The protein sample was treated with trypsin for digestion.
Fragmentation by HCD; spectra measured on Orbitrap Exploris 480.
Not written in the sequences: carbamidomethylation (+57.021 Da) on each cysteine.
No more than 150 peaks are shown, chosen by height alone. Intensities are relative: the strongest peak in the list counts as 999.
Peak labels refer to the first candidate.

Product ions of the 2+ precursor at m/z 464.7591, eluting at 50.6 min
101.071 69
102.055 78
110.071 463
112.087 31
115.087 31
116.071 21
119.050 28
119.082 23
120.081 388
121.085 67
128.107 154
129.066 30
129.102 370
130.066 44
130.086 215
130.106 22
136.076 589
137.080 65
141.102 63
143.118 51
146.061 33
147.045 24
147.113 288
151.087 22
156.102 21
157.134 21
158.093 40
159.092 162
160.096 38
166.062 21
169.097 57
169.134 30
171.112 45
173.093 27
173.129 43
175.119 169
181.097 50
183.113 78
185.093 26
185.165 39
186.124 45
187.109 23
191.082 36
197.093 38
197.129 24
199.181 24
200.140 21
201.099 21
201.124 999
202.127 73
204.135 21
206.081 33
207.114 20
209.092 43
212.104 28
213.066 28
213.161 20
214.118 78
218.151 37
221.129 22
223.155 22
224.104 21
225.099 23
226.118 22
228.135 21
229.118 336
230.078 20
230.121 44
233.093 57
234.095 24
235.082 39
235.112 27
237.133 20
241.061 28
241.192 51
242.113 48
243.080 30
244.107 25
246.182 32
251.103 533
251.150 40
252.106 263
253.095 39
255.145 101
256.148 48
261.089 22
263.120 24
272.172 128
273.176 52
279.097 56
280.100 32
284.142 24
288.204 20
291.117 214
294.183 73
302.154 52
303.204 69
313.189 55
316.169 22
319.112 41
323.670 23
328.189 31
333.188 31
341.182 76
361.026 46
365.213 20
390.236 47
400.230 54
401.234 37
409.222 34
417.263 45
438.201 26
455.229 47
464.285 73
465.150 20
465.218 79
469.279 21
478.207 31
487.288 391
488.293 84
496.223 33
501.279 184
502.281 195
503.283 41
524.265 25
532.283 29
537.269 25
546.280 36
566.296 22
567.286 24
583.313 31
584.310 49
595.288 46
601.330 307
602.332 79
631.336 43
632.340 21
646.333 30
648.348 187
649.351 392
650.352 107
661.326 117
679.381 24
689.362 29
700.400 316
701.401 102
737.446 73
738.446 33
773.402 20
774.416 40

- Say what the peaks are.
  147.11 [y1 +K], 246.18 [y2 +V], 303.20 [y3 +G], 390.24 [y4 +S], 487.29 [y5 +P], 601.33 [y6 +N], 700.40 [y7 +V], 229.12 [b2 +DL], 328.19 [b3 +V], 129.10 [y1-H2O], 130.09 [y1-NH3], 187.11 [y4-NH3++], 469.28 [y5-H2O], 584.31 [y6-NH3], 201.12 [a2], 224.10 [int. PSG-H2O], 242.11 [int. PSG], 341.18 [int. PSGV], 130.11 [y1-H2O isotope], 202.13 [a2 isotope], 230.12 [b2 isotope], 488.29 [y5 isotope], 602.33 [y6 isotope], 701.40 [y7 isotope]

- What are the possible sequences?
  DLVNPSGVK - near certain

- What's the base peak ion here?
  m/z 201.124 is identified as a2, representing the first 2 residues (DL), charge 1+, minus CO.